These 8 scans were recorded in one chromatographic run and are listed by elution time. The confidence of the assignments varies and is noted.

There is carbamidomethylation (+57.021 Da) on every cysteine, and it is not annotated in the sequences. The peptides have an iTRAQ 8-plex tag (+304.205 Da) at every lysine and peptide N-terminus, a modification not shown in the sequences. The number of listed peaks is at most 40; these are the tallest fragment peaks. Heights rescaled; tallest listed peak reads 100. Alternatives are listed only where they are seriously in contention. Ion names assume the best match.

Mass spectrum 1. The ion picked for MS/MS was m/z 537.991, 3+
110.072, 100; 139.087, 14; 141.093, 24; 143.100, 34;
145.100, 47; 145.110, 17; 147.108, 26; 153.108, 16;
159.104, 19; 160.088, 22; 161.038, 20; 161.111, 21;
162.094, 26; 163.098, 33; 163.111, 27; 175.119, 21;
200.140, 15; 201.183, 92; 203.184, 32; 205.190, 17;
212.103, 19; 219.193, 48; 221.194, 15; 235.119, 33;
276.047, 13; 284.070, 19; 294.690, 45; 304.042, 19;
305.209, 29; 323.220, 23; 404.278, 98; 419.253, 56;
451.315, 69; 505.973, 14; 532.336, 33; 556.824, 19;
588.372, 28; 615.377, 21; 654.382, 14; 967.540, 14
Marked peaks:
* 110.072 = immonium H
* 175.119 = y1
* 419.253 = b1
* 532.336 = b2
* 967.540 = y8
Assignment: NLLTGLVRHER (20%); alternatively INLQQM[+15.9949]LK (15%)

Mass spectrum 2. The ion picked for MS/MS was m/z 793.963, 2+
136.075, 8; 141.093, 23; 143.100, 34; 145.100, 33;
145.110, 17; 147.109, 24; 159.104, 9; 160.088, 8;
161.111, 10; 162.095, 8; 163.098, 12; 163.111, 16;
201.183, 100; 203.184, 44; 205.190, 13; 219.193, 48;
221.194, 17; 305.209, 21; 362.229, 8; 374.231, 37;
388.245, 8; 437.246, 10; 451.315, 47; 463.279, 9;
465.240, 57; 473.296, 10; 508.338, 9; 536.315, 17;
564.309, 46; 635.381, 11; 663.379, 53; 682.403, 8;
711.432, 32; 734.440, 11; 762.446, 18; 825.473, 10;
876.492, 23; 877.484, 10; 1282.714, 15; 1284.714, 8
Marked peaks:
* 136.075 = immonium Y
* 305.209 = whole tag
* 437.246 = a1
* 451.315 = y1
* 465.240 = b1
* 536.315 = a2
* 564.309 = b2
* 635.381 = a3
* 663.379 = b3
* 711.432 = y3
* 762.446 = b4
* 825.473 = y4
* 876.492 = b5
Assignment: CVVVNPYK (99%)
Mods: only the fixed ones | Share of listed intensity explained: 39% | Bonds covered: 6 of 7 | Source protein: Myosin-11 (MYH11, P35749) | Protein's organism: Homo sapiens

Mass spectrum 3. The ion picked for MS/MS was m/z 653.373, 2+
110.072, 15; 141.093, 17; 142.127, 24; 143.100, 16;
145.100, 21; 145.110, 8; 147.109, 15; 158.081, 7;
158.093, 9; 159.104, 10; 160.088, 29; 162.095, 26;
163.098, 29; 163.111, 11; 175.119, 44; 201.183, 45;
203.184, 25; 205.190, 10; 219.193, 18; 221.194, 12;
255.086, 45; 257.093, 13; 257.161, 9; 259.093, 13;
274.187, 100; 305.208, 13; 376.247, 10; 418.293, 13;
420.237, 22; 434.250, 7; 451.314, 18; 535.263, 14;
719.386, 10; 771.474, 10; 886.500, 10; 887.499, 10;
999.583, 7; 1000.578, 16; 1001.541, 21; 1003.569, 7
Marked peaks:
* 158.093 = y1-NH3
* 175.119 = y1
* 257.161 = y2-NH3
* 274.187 = y2
* 420.237 = b1
* 535.263 = b2
* 719.386 = b4
* 771.474 = y7
* 886.500 = y8
* 887.499 = y8 M+1
Assignment: N[+0.9840]DLAVVDVR (90%)
Mods: deamidation on N1 | Share of listed intensity explained: 32% | Bonds covered: 5 of 8 | Source protein: Nucleolin (NCL, P19338) | Protein's organism: Homo sapiens

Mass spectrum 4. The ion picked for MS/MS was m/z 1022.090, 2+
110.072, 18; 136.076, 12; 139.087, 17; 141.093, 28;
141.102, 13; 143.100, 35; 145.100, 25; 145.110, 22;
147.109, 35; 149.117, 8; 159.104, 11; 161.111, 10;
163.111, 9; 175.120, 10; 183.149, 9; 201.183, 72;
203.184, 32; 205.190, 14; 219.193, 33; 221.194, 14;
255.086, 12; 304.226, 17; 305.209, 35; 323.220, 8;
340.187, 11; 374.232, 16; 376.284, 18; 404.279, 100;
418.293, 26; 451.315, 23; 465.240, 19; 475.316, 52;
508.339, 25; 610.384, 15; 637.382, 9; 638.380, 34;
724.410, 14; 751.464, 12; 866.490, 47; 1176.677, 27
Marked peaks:
* 136.076 = immonium Y
* 305.209 = whole tag
* 340.187 = int(PLE)
* 376.284 = a1
* 404.279 = b1
* 451.315 = y1
* 475.316 = b2
* 508.339 = y2
* 610.384 = a3
* 637.382 = y3
* 638.380 = b3
* 724.410 = y4
* 751.464 = b4
* 866.490 = b5
* 1176.677 = y8
Assignment: VAYLDPLELSEGK at M+1 (99%)
Mods: only the fixed ones | Share of listed intensity explained: 46% | Bonds covered: 9 of 12 | Source protein: Basal cell adhesion molecule (BCAM, P50895) | Protein's organism: Homo sapiens

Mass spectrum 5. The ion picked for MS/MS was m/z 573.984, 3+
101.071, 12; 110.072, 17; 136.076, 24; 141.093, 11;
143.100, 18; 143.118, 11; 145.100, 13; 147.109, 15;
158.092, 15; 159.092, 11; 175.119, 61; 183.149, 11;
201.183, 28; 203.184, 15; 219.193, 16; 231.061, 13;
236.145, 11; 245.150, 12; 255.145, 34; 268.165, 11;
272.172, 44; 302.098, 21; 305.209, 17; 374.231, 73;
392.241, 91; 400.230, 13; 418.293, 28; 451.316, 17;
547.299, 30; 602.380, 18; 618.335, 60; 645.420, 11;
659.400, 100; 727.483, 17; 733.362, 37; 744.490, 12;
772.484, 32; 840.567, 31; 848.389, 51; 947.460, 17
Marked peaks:
* 101.071 = immonium Q
* 158.092 = y1-NH3
* 175.119 = y1
* 231.061 = int(DD)
* 255.145 = y2-NH3
* 268.165 = int(PLG)
* 272.172 = y2
* 302.098 = int(DDA)
* 392.241 = b1
* 400.230 = y3
* 547.299 = y4
* 602.380 = b3
* 618.335 = y5
* 659.400 = b4
* 733.362 = y6
* 744.490 = a5
* 772.484 = b5
* 848.389 = y7
* 947.460 = y8
Assignment: SPLGLVDDAFQPR at M+1 (99%)
Mods: only the fixed ones | Share of listed intensity explained: 62% | Bonds covered: 11 of 12 | Source protein: Isoform 2 of Synaptopodin-2 (SYNPO2, Q9UMS6-2) | Protein's organism: Homo sapiens

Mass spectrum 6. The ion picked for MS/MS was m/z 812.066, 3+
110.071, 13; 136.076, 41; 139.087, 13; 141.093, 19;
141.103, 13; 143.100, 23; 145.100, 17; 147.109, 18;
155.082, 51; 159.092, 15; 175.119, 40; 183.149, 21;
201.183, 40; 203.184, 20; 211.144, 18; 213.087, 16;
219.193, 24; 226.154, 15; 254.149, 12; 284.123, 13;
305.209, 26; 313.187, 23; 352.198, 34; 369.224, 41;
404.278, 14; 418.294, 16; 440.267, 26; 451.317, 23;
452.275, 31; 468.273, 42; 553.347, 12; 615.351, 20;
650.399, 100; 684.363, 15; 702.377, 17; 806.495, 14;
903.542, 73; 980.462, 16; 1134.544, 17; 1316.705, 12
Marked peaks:
* 136.076 = immonium Y
* 155.082 = int(PG)
* 175.119 = y1
* 183.149 = int(PL-CO)
* 211.144 = int(PL)
* 254.149 = int(PGV)
* 352.198 = y3-NH3
* 369.224 = y3
* 440.267 = y4
* 452.275 = y9^2+
* 468.273 = b1
* 553.347 = y5
* 615.351 = b2
* 650.399 = y6
* 684.363 = b3-H2O
* 702.377 = b3
* 806.495 = y8
* 903.542 = y9
* 980.462 = b5
Assignment: YFSYDCGADFPGVPLAPPR at M+1 (99%)
Mods: only the fixed ones | Share of listed intensity explained: 62% | Bonds covered: 11 of 18 | Source protein: Laminin subunit beta-2 (LAMB2, P55268) | Protein's organism: Homo sapiens

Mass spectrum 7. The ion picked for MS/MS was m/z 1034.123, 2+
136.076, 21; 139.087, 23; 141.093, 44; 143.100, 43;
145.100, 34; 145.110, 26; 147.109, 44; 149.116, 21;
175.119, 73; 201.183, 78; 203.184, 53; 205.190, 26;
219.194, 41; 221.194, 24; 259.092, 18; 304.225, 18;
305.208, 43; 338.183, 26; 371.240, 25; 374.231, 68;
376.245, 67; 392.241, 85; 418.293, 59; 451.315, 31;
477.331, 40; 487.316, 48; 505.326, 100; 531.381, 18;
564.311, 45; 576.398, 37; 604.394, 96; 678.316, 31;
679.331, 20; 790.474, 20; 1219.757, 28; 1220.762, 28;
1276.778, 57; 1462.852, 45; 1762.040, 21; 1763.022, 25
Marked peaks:
* 175.119 = y1
* 371.240 = y3
* 392.241 = b1
* 477.331 = a2
* 487.316 = b2-H2O
* 505.326 = b2
* 576.398 = a3
* 604.394 = b3
* 790.474 = b4
* 1219.757 = y12
* 1220.762 = y12 M+1
* 1276.778 = y13
* 1462.852 = y14
Assignment: SLVWGPGLQAAVVLPVR at M+1 (90%)
Mods: only the fixed ones | Share of listed intensity explained: 41% | Bonds covered: 7 of 16 | Source protein: Protein O-glucosyltransferase 3 (POGLUT3, Q7Z4H8) | Protein's organism: Homo sapiens

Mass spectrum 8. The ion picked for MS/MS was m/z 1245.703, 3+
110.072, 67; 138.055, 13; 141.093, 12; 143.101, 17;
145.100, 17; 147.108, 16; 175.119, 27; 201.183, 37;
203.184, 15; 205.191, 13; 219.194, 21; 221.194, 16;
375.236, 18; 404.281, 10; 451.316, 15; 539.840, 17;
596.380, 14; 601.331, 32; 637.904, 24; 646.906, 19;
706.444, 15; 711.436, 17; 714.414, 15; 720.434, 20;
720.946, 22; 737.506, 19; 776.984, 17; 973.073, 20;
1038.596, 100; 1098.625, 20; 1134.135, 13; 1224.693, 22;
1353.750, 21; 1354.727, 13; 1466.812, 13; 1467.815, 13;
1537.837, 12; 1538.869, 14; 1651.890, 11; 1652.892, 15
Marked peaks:
* 110.072 = immonium H
* 175.119 = y1
* 375.236 = y3
* 539.840 = b4^2+
* 596.380 = b5^2+
* 601.331 = y5
* 637.904 = b6-H2O^2+
* 646.906 = b6^2+
* 711.436 = b7-H2O^2+
* 714.414 = y6
* 720.434 = b7^2+
* 737.506 = b1
* 776.984 = b8^2+
* 1038.596 = y9
* 1224.693 = y11
* 1353.750 = y12
* 1466.812 = y13
* 1467.815 = y13 M+1
* 1537.837 = y14
* 1651.890 = y15
* 1652.892 = y15 M+1
Assignment: KLNNLTFLYLDHNALESVPLNLPESLR at M+3 (85%); alternatively KLNNLTFLYLDHN[+0.9840]ALESVPLNLPESLR at M+2 (15%)
Mods: only the fixed ones | Share of listed intensity explained: 62% | Bonds covered: 16 of 26 | Source protein: Mimecan (OGN, P20774) | Protein's organism: Homo sapiens

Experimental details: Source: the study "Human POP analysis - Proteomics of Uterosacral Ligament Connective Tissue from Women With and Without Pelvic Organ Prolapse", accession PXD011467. Sample organism: Homo sapiens. Sample details: material: uterosacral ligament connective tissue. The digesting enzyme was trypsin. Spectrometer: Q Exactive.